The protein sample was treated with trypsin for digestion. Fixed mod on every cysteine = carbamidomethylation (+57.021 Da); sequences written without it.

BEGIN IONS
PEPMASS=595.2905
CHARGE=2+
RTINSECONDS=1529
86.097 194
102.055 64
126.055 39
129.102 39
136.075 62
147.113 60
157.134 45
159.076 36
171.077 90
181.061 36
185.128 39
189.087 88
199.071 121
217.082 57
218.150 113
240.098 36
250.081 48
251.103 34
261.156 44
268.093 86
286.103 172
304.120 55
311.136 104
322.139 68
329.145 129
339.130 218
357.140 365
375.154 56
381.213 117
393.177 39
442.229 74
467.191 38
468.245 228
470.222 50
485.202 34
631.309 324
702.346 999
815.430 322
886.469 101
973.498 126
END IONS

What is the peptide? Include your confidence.
ESSAIAYSYAK
Posterior probability: 0.99

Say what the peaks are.
147.11 = y1 +K | 218.15 = y2 +A | 381.21 = y3 +Y | 468.25 = y4 +S | 631.31 = y5 +Y | 702.35 = y6 +A | 815.43 = y7 +I | 886.47 = y8 +A | 973.50 = y9 +S | 217.08 = b2 +ES | 375.15 = b4 +SA | 129.10 = y1-18 | 199.07 = b2-18 | 286.10 = b3-18 | 357.14 = b4-18 | 470.22 = b5-18 | 102.06 = a1 | 189.09 = a2 | 157.13 = int AI-28 | 159.08 = int SA | 185.13 = int AI | 251.10 = int YS | 322.14 = int AYS | 485.20 = int AYSY | 86.10 = Imm-L/I | 136.08 = Imm-Y

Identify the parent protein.
Lon protease homolog, mitochondrial (PIM1, A0A8S9A5D7), residues 939 to 949.

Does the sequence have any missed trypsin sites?
No site was missed.